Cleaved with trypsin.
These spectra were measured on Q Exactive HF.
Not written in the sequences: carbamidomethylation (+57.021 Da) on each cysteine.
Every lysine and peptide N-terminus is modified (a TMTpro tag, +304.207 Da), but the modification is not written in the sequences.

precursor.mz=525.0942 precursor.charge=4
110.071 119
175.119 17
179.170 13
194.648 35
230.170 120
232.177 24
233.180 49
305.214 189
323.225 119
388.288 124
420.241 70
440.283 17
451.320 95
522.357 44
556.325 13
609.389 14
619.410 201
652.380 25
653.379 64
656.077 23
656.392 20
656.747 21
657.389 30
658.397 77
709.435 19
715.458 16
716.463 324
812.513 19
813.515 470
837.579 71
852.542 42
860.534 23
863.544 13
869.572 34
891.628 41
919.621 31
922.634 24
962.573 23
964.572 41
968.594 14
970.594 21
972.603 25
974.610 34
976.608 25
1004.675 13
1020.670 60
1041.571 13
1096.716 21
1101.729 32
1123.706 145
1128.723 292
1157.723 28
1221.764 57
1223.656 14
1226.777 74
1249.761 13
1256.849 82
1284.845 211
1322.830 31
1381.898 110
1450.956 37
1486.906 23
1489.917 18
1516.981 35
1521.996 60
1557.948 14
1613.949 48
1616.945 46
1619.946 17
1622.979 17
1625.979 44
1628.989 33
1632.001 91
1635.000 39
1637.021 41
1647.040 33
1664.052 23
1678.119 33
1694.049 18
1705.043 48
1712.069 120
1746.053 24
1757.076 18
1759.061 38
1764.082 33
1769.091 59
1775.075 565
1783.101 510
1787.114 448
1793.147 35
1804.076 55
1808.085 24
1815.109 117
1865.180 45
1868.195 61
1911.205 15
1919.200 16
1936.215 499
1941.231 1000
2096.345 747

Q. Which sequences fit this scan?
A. DKKPPPAK
ID confidence: confident

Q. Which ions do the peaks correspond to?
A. 305.214 [cleaved tag] | 420.241 [b1] | 451.320 [y1] | 522.357 [y2] | 619.410 [y3] | 716.463 [y4] | 813.515 [y5] | 852.542 [b2] | 1256.849 [a3] | 1284.845 [b3] | 1381.898 [b4] | 1647.040 [b7] | 1678.119 [y7]

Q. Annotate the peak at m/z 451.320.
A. Peak at m/z 451.320, assigned y1: the last residue (K), charge 1+.

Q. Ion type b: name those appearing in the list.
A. b1, b2, b3, b4 and b7.

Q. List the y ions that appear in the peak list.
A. y1, y2, y3, y4, y5 and y7.